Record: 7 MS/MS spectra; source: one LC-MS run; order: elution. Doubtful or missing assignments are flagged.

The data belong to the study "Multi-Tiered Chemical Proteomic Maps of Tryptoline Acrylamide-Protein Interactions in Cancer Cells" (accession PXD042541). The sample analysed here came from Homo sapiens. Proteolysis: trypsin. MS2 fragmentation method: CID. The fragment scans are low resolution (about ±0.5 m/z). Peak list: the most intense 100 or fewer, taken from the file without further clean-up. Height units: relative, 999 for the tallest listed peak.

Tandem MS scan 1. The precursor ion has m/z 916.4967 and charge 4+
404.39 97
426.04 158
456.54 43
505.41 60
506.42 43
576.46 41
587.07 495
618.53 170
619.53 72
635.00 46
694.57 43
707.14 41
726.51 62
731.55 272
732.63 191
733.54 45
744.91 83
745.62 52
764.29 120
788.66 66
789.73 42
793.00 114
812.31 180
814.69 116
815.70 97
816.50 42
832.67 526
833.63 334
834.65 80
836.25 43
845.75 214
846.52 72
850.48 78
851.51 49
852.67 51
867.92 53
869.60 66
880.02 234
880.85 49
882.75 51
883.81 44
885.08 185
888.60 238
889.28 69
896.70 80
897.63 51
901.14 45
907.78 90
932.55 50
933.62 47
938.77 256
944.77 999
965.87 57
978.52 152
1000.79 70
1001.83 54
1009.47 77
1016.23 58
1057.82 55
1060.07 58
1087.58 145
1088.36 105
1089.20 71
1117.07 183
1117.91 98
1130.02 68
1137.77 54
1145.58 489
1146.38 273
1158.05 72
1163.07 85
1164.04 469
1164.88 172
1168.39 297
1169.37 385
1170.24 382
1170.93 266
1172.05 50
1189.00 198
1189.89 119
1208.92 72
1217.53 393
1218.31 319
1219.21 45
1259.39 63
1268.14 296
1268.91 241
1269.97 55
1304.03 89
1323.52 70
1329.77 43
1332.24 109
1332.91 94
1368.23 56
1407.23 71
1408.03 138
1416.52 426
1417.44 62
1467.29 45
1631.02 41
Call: (tmtpro)-VTLLTPAGATGSGGGTSGDSSK(tmtpro)GEDK(tmtpro)Q(deam)DR, probability 90%
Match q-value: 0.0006
Stretches of unproven order: P6-A7, T16-D19, S20-D28
Fragment annotation: b1 (404.39), b2 (505.41), b3 (618.53), b3+i (619.53), b4 (731.55), b14^2 (744.91), y17^3 or b15-H2O^2 (764.29), y19^3 (812.31), b16-H2O^2 or b5-H2O (814.69), b5 (832.67), b5+i (833.63), y10^2 (880.02), y22^3 (888.60), y24^3 (944.77), y25^3 (978.52), b8 (1057.82), y14^2 (1060.07), y28^3 (1087.58), y16^2 (1117.07), y17^2 (1145.58), b28^3 (1164.04), y18^2 (1189.00), y19^2 (1217.53), y20^2 (1268.14), y21^2 (1304.03), y22^2 (1332.24), y24^2 (1416.52)

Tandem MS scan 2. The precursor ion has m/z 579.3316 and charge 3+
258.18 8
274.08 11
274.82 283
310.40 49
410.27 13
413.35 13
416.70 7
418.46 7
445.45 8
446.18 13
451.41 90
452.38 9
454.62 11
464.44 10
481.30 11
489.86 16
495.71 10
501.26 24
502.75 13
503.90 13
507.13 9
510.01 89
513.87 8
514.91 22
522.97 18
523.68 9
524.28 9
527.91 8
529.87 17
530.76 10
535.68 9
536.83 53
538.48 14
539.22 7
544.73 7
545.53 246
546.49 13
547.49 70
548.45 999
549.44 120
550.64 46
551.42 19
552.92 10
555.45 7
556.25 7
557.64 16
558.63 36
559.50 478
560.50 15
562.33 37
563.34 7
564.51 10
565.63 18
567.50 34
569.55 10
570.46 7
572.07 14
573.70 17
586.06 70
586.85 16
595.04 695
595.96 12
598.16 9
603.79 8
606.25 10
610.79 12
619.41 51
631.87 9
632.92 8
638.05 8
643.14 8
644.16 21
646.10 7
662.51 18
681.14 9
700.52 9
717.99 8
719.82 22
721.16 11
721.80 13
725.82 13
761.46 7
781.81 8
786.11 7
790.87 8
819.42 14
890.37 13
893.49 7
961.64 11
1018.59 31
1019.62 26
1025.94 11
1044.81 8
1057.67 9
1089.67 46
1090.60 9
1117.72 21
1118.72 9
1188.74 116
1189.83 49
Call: AYYHLLEQVAPK(tmtpro), probability 55%
Fragment annotation: y2^2 (274.82), y3^2 (310.40), y1 (451.41), y1+i (452.38), b8^2 (510.01), y2 (548.45), y2+i (549.44), b9^2 (559.50), b10-H2O^2 (586.06), b10^2 (595.04), y3 (619.41), b8 (1018.59), b9 (1117.72), b9+i (1118.72), b10 (1188.74), b10+i (1189.83)

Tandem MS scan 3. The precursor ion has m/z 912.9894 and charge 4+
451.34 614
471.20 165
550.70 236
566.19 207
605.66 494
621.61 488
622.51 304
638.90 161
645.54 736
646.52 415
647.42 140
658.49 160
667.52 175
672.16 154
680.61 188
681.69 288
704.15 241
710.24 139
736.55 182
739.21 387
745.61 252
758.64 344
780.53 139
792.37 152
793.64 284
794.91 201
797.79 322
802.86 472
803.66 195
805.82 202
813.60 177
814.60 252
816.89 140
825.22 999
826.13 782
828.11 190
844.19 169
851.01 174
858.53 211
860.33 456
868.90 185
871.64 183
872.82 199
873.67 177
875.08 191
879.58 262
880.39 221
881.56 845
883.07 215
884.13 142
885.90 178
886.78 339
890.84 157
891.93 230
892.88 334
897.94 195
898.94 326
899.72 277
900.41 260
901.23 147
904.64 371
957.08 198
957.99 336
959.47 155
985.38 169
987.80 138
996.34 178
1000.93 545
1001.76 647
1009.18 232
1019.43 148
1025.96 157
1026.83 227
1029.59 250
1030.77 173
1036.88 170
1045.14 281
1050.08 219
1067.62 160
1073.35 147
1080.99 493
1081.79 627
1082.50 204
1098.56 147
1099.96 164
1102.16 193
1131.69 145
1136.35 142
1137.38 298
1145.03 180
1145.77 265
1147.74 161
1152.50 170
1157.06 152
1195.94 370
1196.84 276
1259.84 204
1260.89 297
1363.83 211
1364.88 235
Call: (tmtpro)-LNIPDTATETQC(cam)SVPIQC(cam)TDK(tmtpro)TDK(tmtpro) via the M+1 peak, probability 70%; or (tmtpro)-LN(deam)IPDTATETQC(cam)SVPIQC(cam)TDK(tmtpro)TDK(tmtpro), probability 25%
The extra dalton could be deamidation or an isotope peak.
Fragment annotation under the best match: y1 (451.34), b3 (645.54), y3 or y12^3 (667.52), b12^2 (825.22), y12^2 (1000.93), b7 (1029.59), b7+i (1030.77), y13^2 (1080.99), y16^2 or b9 (1259.84)

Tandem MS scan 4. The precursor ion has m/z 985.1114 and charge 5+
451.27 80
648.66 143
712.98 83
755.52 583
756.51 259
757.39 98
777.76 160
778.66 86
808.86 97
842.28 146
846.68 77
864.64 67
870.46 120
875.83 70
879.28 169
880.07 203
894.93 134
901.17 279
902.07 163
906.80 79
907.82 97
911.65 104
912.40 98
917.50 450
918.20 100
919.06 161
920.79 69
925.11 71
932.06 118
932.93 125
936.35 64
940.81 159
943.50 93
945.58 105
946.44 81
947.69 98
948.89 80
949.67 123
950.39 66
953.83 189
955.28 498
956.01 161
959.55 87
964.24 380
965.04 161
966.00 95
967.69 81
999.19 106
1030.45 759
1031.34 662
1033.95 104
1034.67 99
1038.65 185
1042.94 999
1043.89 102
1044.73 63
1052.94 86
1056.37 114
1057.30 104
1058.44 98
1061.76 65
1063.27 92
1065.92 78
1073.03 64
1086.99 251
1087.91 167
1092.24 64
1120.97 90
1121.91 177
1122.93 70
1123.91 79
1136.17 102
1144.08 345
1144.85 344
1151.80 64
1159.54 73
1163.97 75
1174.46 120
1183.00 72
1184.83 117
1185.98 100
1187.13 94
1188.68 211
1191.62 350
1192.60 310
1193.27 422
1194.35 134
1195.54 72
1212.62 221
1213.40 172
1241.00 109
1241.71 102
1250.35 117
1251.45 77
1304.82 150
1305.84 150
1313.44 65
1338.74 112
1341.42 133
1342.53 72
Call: (tmtpro)-TGSSLLK(tmtpro)EEEEDGQEGSIHNLPLVTSQRPFYDGPMPTPR via the M+1 peak, probability 45%; or (tmtpro)-TGSSLLK(tmtpro)EEEEDGQEGSIHNLPLVTSQ(deam)RPFYDGPMPTPR, probability 30%; or (tmtpro)-TGSSLLK(tmtpro)EEEEDGQEGSIHN(deam)LPLVTSQRPFYDGPMPTPR, probability 5%
Fragment annotation under the best match: b7^2 (648.66), b8^2 (712.98), y7 (755.52), y7+i (756.51), y8 (870.46), b11^2 (906.80), b20^3 (917.50), y16^2 (925.11), b12^2 (964.24), y20^2 (1144.08), b17^2 (1193.27)

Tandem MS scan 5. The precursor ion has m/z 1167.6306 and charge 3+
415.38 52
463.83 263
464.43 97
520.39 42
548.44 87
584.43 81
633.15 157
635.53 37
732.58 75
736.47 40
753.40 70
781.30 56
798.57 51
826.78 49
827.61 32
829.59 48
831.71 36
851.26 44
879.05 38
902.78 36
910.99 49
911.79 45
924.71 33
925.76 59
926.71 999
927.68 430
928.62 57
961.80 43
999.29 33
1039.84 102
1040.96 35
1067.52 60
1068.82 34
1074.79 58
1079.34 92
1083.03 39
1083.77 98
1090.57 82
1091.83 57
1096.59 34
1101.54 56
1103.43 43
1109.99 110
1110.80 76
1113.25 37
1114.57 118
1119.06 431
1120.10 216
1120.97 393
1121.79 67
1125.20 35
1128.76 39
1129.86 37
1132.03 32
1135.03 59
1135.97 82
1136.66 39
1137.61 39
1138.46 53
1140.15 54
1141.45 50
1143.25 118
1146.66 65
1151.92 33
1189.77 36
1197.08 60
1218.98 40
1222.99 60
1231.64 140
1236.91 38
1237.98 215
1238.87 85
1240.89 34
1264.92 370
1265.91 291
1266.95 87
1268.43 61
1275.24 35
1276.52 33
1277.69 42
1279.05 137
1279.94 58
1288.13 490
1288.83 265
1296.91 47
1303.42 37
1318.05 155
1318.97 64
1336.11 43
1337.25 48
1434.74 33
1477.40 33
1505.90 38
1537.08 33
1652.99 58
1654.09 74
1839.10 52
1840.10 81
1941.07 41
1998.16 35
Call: (tmtpro)-ETSTN(deam)GPVSQEAFSVTGPAAPGALPPPSPK(tmtpro), probability 65%; or (tmtpro)-ETSTNGPVSQEAFSVTGPAAPGALPPPSPK(tmtpro) via the M+1 peak, probability 20%
The extra dalton could be deamidation or an isotope peak.
Fragment annotation under the best match: y6^2 (463.83), y2 (548.44), y9^2 (584.43), y10^2 (633.15), y3 (635.53), y4 (732.58), y5 (829.59), y15^2 (831.71), y17^2 (924.71), y6 (926.71), y6+i (927.68), y7 (1039.84), y7+i (1040.96), b19^2 (1083.77), b8 (1091.83), b20^2 (1119.06), b23^2 (1231.64), y10 (1264.92), y10+i (1265.91), b24^2 (1288.13), y11-H2O (1318.05), y11 (1336.11), b28^2 (1477.40), b13 (1654.09), b15 (1840.10), b16 (1941.07), b17 (1998.16)

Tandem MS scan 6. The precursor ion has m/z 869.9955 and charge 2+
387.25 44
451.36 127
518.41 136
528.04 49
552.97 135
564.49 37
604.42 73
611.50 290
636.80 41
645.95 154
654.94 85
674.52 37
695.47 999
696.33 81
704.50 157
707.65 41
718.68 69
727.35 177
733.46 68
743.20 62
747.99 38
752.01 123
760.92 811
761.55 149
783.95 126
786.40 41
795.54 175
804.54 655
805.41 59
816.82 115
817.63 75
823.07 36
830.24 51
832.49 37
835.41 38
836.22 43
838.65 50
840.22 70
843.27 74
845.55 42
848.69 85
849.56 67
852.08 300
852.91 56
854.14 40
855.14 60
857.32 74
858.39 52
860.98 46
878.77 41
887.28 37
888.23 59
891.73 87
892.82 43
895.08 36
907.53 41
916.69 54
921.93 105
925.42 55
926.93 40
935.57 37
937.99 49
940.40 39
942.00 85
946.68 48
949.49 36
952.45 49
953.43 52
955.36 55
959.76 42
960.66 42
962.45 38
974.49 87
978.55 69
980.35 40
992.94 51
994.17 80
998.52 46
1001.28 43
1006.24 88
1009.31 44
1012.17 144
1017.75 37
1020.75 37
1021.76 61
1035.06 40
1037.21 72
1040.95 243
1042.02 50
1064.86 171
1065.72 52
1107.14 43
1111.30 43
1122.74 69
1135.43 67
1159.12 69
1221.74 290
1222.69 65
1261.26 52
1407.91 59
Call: (tmtpro)-SLVEASSSGVSVLSL, probability 99%
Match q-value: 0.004
Stretches of unproven order: S1-V3, S11-V12, L13-L15
Fragment annotation: y5 (518.41), b3 (604.42), y7 (674.52), b4 (733.46), y8 (761.55), b5 (804.54), b5+i (805.41), y9 (848.69), b6 (891.73), b6+i (892.82), y10 (935.57), b7-H2O (960.66), b7 (978.55), b9 (1122.74), b10 (1221.74), b10+i (1222.69), b12 (1407.91)

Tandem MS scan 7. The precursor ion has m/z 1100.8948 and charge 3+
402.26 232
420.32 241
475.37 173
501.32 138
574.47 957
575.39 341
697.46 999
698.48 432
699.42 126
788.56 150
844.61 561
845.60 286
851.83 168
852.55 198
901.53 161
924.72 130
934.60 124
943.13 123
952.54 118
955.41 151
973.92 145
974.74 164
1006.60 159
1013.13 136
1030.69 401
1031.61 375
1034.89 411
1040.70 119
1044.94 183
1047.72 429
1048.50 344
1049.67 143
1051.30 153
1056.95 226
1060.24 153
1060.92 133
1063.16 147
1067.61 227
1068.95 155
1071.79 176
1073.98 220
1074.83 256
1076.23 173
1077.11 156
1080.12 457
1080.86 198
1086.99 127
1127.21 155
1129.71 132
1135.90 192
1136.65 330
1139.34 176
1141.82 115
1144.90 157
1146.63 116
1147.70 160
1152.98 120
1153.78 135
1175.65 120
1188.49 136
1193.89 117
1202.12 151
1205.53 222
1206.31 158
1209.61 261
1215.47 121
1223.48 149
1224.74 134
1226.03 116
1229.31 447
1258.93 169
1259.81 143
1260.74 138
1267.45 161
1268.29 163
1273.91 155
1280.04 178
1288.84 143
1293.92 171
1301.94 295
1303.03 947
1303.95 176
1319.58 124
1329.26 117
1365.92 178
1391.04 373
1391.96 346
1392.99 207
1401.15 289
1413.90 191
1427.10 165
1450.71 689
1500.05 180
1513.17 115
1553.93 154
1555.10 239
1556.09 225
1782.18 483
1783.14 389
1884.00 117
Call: (tmtpro)-GLVPM(ox)EEN(deam)SIYSSWQEVGEFPVVVQR, probability 40%; or (tmtpro)-GLVPM(ox)EENSIYSSWQ(deam)EVGEFPVVVQR, probability 30%; or (tmtpro)-GLVPM(ox)EENSIYSSWQEVGEFPVVVQR via the M+1 peak, probability 10%
Fragment annotation under the best match: y3 (402.26), b2 (475.37), y4 (501.32), b3 (574.47), b3+i (575.39), y6 (697.46), y6+i (698.48), y7 (844.61), y7+i (845.60), b15-H2O^2 (1013.13), y9 (1030.69), b17-H2O^2 (1127.21), y10 (1129.71), b19^2 (1229.31), b20-H2O^2 (1293.92), b20^2 (1303.03), y24^2 (1413.90), b24^2 (1500.05)